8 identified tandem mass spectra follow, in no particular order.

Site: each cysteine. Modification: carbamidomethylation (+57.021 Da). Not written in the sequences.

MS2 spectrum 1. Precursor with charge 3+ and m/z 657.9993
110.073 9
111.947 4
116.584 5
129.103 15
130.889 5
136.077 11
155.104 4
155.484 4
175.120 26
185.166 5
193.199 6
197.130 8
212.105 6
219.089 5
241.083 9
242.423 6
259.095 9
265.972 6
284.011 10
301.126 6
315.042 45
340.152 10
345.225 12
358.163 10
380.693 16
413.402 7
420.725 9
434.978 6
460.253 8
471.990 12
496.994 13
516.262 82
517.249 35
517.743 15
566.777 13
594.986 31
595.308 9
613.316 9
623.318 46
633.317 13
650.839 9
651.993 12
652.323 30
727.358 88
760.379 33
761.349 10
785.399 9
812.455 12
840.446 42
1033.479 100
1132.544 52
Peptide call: RIMDPNIVGSEHYDVAR
Chance of being right: 99%
Calculated monoisotopic mass: 1970.9632 Da
Bonds covered: 10 of 16
Fragment assignments: 1033.479 y9, 727.358 b6, 516.262 b4, 1132.544 y10, 623.318 y5, 840.446 b7, 517.249 y9²⁺, 760.379 y6, 652.323 precursor-NH3³⁺, 175.120 y1, 380.693 y6²⁺, 566.777 y10²⁺, 812.455 a7, 651.993 precursor-H2O³⁺, 345.225 y3, 136.077 imm Y, 613.316 b5, 110.073 imm H, 595.308 b5-H2O, 420.725 b7²⁺, 460.253 y4, 212.105 int. PN

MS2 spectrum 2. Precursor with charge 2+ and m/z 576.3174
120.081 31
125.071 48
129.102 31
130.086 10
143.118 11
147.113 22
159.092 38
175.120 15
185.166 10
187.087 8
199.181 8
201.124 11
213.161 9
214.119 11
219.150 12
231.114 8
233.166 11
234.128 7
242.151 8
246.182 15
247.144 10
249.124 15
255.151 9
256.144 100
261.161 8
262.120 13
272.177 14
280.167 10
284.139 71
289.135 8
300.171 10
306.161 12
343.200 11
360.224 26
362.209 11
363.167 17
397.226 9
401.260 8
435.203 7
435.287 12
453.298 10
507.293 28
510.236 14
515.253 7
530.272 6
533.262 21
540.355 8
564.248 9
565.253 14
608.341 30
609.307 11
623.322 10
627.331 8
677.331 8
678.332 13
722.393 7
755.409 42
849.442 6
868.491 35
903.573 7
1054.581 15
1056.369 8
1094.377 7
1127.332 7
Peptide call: PWLFTFNVK
Chance of being right: 99%
Calculated monoisotopic mass: 1150.6175 Da
Bonds covered: 8 of 8
Fragment assignments: 256.144 a2, 284.139 b2, 755.409 y6, 159.092 imm W, 868.491 y7, 129.102 y1-H2O, 120.081 imm F, 608.341 y5, 507.293 y4, 360.224 y3, 147.113 y1, 363.167 int. TFN, 246.182 y2, 249.124 int. FT, 1054.581 y8, 272.177 int. WL-CO, 510.236 int. FTFN, 262.120 int. FN, 343.200 y3-NH3, 214.119 int. NV, 362.209 int. LFT, 233.166 int. LF-CO, 300.171 int. WL, 130.086 y1-NH3, 397.226 b3, 231.114 int. FT-H2O, 627.331 b5-H2O, 261.161 int. LF

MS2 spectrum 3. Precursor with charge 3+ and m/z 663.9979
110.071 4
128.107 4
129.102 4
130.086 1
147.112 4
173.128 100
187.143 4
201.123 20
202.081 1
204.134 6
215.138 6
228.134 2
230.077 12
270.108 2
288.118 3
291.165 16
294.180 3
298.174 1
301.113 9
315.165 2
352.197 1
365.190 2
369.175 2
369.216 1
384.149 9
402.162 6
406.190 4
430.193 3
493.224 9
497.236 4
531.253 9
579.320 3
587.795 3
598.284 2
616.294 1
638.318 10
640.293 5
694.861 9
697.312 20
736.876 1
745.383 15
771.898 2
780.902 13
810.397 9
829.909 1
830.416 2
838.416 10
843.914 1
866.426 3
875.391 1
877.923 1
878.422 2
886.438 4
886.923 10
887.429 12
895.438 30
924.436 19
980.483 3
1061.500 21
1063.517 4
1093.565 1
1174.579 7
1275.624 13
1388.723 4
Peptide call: SLNDATITLHNIGFSDSGK
Chance of being right: 99%
Calculated monoisotopic mass: 1988.9803 Da
Bonds covered: 17 of 18
Fragment assignments: 173.128 a2, 895.438 y17²⁺, 1061.500 y10, 697.312 y7, 201.123 b2, 924.436 y9, 291.165 y3, 745.383 y14²⁺, 1275.624 y12, 780.902 y15²⁺, 887.429 y17-NH3²⁺+i, 230.077 int. ND, 838.416 y16²⁺, 886.923 y17-NH3²⁺, 638.318 y12²⁺, 810.397 y8, 493.224 y5, 531.253 y10²⁺, 301.113 int. NDA, 694.861 y13²⁺, 1174.579 y11, 215.138 int. TI, 402.162 int. NDAT, 204.134 y2, 640.293 y6, 147.112 y1, 129.102 y1-H2O, 1388.723 y13, 110.071 imm H, 406.190 y4, 886.438 y17-H2O²⁺, 187.143 int. TI-CO, 587.795 y11²⁺, 288.118 int. DAT, 430.193 b4, 771.898 y15-H2O²⁺, 315.165 b3, 270.108 int. DAT-H2O, 830.416 y16-NH3²⁺+i, 228.134 int. LN, 365.190 int. LHN, 130.086 y1-NH3, 829.909 y16-NH3²⁺, 202.081 int. ND-CO, 736.876 y14-NH3²⁺, 352.197 int. TLH

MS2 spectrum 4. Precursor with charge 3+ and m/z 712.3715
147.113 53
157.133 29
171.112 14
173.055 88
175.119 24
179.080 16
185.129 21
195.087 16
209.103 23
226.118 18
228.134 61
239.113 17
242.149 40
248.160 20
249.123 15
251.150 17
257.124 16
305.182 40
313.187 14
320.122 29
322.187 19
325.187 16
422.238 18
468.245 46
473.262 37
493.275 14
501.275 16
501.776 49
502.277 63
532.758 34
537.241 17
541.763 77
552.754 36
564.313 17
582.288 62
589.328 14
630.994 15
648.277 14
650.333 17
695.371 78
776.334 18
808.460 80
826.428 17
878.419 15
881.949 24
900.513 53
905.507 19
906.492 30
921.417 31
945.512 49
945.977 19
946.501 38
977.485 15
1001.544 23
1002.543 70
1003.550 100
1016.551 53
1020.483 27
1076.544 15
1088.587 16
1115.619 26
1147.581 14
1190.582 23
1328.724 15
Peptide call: (+43.01)-ALQQGHENVVAHLINYGTK
Chance of being right: 99%
Calculated monoisotopic mass: 2134.0920 Da
Bonds covered: 14 of 18
Fragment assignments: 808.460 y7, 695.371 y6, 582.288 y5, 228.134 b2, 1016.551 y9, 147.113 y1, 945.512 y8, 468.245 y4, 305.182 y3, 473.262 y8²⁺, 921.417 b8, 1020.483 b9, 1115.619 y10, 881.949 y16-NH3²⁺, 1190.582 b11, 248.160 y2, 945.977 y17-NH3²⁺, 322.187 int. AHL, 826.428 y15²⁺, 1328.724 y12, 313.187 int. NVV

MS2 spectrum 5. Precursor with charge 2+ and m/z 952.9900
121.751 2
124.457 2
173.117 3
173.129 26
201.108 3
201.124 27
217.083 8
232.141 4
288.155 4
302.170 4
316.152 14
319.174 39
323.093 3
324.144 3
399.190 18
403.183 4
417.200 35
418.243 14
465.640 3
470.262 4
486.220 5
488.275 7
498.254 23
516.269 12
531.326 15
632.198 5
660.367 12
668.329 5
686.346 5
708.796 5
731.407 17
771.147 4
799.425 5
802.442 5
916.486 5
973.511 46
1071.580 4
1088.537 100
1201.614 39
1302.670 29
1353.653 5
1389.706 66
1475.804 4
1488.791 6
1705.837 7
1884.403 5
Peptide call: TVTDVSTIDGNAAELVSGR
Chance of being right: 99%
Calculated monoisotopic mass: 1903.9487 Da
Bonds covered: 16 of 18
Fragment assignments: 1088.537 y11, 1389.706 y14, 973.511 y10, 1201.614 y12, 319.174 y3, 417.200 b4, 1302.670 y13, 201.124 b2, 173.129 a2, 498.254 b5-H2O, 399.190 b4-H2O, 731.407 y7, 531.326 y5, 418.243 y4, 316.152 int. VTD, 660.367 y6, 516.269 b5, 217.083 int. TD, 488.275 a5, 802.442 y8, 799.425 b8-H2O, 916.486 y9, 686.346 b7-H2O, 302.170 b3, 288.155 int. VST, 403.183 int. TDVS, 232.141 y2

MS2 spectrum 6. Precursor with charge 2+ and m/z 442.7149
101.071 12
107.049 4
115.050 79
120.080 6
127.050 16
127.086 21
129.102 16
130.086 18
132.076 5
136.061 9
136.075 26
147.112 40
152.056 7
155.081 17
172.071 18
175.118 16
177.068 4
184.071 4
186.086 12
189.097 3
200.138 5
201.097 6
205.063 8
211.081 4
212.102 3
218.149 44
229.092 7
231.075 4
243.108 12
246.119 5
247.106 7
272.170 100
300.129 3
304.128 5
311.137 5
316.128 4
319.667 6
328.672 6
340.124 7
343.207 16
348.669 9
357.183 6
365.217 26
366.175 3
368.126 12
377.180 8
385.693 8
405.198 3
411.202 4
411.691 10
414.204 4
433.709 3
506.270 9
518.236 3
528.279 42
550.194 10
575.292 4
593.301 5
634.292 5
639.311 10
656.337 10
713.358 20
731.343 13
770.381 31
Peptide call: GGGGQYFAK
Chance of being right: 99%
Calculated monoisotopic mass: 883.4188 Da
Bonds covered: 8 of 8
Fragment assignments: 115.050 b2, 218.149 y2, 528.279 y4, 147.112 y1, 770.381 y7, 365.217 y3, 136.075 imm Y, 713.358 y6, 130.086 y1-NH3, 172.071 b3, 129.102 y1-H2O, 186.086 int. GQ, 101.071 imm Q, 243.108 int. GGQ, 656.337 y5, 639.311 y5-NH3, 348.669 y6-NH3²⁺, 377.180 y7-NH3²⁺, 385.693 y7²⁺, 229.092 b4, 340.124 b5-NH3, 120.080 imm F, 201.097 a4, 328.672 y5²⁺, 357.183 y6²⁺, 200.138 y2-H2O, 311.137 int. YF, 414.204 y8²⁺, 211.081 b4-H2O, 433.709 precursor-H2O²⁺, 300.129 int. GGGQ

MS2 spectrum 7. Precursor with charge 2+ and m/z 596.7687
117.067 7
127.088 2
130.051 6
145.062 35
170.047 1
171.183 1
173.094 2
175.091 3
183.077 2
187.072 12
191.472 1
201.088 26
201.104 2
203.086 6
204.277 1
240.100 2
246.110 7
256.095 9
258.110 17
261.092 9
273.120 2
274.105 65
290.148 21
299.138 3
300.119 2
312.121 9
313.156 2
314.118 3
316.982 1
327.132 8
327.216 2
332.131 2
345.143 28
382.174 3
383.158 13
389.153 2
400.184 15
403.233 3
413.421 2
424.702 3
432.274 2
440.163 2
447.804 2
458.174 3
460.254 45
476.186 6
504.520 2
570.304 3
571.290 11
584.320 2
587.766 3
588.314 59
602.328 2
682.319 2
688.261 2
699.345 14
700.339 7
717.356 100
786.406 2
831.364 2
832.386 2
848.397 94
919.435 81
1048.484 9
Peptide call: SGEAMEQGLRD
Chance of being right: 99%
Calculated monoisotopic mass: 1191.5190 Da
Bonds covered: 8 of 10
Fragment assignments: 717.356 y6, 848.397 y7, 919.435 y8, 274.105 b3, 588.314 y5, 460.254 y4, 145.062 b2, 345.143 b4, 201.088 int. EA, 290.148 y2, 258.110 int. EQ, 699.345 y6-H2O, 187.072 int. GE, 571.290 y5-NH3, 256.095 b3-H2O, 261.092 int. ME, 1048.484 y9, 327.132 b4-H2O, 246.110 a3, 117.067 a2, 476.186 b5, 203.086 int. AM, 587.766 precursor-H2O²⁺, 570.304 y5-H2O, 458.174 b5-H2O, 175.091 int. AM-CO, 403.233 y3, 424.702 y7²⁺, 314.118 int. EAM-H2O, 183.077 int. EA-H2O, 240.100 int. EQ-H2O, 831.364 y7-NH3, 332.131 int. EAM, 273.120 y2-NH3, 327.216 int. GLR, 173.094 int. EA-CO, 389.153 int. MEQ

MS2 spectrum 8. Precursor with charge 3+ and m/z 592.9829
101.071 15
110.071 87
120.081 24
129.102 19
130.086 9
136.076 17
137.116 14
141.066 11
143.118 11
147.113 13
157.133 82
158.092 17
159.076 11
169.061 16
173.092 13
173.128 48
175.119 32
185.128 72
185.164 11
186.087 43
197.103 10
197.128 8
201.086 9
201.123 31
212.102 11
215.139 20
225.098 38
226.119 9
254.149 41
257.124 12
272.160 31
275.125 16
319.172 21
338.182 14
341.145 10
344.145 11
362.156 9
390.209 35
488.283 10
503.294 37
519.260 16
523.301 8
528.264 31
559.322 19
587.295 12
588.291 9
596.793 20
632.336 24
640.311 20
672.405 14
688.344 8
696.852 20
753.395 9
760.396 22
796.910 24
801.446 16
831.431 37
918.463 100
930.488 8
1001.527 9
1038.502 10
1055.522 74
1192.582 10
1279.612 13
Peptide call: LASLLSHHSAQELAGSR
Chance of being right: 99%
Calculated monoisotopic mass: 1775.9278 Da
Bonds covered: 14 of 16
Fragment assignments: 918.463 y9, 110.071 imm H, 157.133 a2, 1055.522 y10, 185.128 b2, 173.128 int. SL-CO, 254.149 b3-H2O, 225.098 int. SH, 503.294 y5, 831.431 y8, 390.209 y4, 175.119 y1, 201.123 int. SL, 528.264 y10²⁺, 272.160 b3, 632.336 y6, 796.910 y15²⁺, 760.396 y7, 319.172 y3, 640.311 y12²⁺, 696.852 y13²⁺, 596.793 y11²⁺, 158.092 y1-NH3, 519.260 y10-H2O²⁺, 275.125 int. HH, 101.071 imm Q, 338.182 int. LSH, 1279.612 y12, 159.076 int. AS, 344.145 int. SHH-H2O, 141.066 int. AS-H2O, 197.103 int. SH-CO, 1192.582 y11, 1038.502 y10-NH3, 362.156 int. SHH, 753.395 y14²⁺, 688.344 y13-NH3²⁺

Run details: Biological source: Homo sapiens. Spectra were acquired by HCD fragmentation.